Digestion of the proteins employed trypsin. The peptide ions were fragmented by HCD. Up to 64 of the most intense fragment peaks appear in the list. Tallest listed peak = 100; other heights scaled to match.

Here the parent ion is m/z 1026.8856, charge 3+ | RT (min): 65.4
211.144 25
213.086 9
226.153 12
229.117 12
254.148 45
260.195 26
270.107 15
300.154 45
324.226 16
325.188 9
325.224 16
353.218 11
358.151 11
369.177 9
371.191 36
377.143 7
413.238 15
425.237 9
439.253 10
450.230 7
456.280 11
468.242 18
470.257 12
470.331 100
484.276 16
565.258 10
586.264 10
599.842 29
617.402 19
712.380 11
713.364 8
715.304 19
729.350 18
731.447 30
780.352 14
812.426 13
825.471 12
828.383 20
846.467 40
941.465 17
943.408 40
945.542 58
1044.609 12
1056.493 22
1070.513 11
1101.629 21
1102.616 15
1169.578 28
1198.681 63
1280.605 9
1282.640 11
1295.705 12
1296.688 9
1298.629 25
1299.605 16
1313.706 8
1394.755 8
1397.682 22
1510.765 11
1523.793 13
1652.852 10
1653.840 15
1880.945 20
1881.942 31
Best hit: ADIALVELLYH[Carbamidomethyl]VEELDPGVVDNFPLLK
Confidence: medium, 70%
Precursor neutral mass: 3077.635 Da
Fragment assignments: internal PL 211.144, internal DP 213.086, internal DI 229.117, internal PGV 254.148, y2 260.195, internal DPG 270.107, b3 300.154, internal PLL 324.226, internal PGVV 353.218, internal YH[Carbamidomethyl] 358.151, internal DPGV 369.177, b4 371.191, internal DNF 377.143, internal DIAL 413.238, a5 456.280, internal PGVVD 468.242, y4 470.331, b5 484.276, internal YH[Carbamidomethyl]VE 586.264, y11^2 599.842, y5 617.402, b7 712.380, y6 731.447, b8 825.471, y7 846.467, y8 945.542, y9 1044.609, b10 1101.629, y11 1198.681, b11 1295.705, y12-NH3 1296.688, y12 1313.706, b12 1394.755, b13 1523.793, b14 1652.852, b16 1880.945, b16 iso1 1881.942